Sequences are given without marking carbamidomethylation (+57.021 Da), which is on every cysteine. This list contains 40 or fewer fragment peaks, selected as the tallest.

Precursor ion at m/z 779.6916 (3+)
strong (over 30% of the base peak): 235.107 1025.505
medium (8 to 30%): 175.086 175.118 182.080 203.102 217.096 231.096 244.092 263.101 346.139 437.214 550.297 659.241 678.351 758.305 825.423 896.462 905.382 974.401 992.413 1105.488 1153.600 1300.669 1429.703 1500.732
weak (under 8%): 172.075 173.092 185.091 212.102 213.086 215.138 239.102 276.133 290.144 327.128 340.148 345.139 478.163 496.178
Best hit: DFTEDQTAEFKEAFQLFDR [0.99]
Chemical formula: C105H149N25O36 | Theoretical neutral mass: 2336.0597 Da | Mass error: -2.9 ppm | Protein match: Myosin light polypeptide 6 (MYL6, P60660)
Fragment matches:
ion	m/z
internal TA	173.092
y(1)	175.118
internal TE-CO	203.102
internal TE-H2O	213.086
internal TE	231.096
a(2)	235.107
internal DQ	244.092
b(2)	263.101
internal FQ	276.133
y(2)	290.144
internal DQT-H2O	327.128
internal DQT	345.139
b(3)-H2O	346.139
y(3)	437.214
y(4)	550.297
y(5)	678.351
y(6)	825.423
y(7)	896.462
y(8)	1025.505
y(9)	1153.600
y(10)	1300.669
y(11)	1429.703
y(12)	1500.732

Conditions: The sample analysed here came from Homo sapiens. Recorded for this sample: material: colon mucosa biopsy (sigmoid); clinical group: ulcerative colitis (non-inflamed tissue); method: nanoLC C18, Q Exactive Plus, positive DDA, label-free. For these spectra the fragmentation method was HCD.